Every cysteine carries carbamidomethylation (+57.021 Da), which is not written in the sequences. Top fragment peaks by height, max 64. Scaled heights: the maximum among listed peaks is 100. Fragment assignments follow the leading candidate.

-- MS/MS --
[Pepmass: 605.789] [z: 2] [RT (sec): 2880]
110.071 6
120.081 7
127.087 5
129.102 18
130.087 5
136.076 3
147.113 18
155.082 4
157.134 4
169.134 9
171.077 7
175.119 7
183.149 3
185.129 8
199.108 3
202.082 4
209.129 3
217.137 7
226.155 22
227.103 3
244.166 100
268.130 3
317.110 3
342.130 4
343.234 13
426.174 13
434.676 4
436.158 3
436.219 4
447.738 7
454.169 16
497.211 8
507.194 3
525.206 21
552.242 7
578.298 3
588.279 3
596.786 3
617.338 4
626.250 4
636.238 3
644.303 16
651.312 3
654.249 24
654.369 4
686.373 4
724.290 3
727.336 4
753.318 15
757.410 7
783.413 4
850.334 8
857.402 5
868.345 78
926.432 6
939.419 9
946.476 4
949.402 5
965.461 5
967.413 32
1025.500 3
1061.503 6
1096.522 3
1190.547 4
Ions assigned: 147.113: y1, 244.166: y2, 343.234: y3, 686.373: y6, 757.410: y7, 447.738: y8^2+, 202.082: b3, 317.110: b4, 454.169: b5, 525.206: b6, 654.249: b7, 753.318: b8, 868.345: b9, 434.676: b9^2+, 967.413: b10, 129.102: y1-H2O, 130.087: y1-NH3, 226.155: y2-H2O, 436.158: b5-H2O, 507.194: b6-H2O, 636.238: b7-H2O, 850.334: b9-H2O, 949.402: b10-H2O, 426.174: a5, 497.211: a6, 626.250: a7, 939.419: a10, 596.786: precursor-H2O^2+, 110.071: imm(H)
Leading candidate: SGGDHAEVDVPK - confident, 99%
Elemental formula: C50H79N15O20
Backbone bonds with an ion: 9 of 11
Protein match: Tenascin (TNC, P24821)
Residues: 931-942
Taxon: Homo sapiens
Observed mass: 1209.563 Da

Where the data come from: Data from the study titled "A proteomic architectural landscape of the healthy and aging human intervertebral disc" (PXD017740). The sample analysed here came from Homo sapiens. Protease: trypsin. Tandem mass spectra were obtained on Orbitrap Fusion Lumos by means of HCD fragmentation.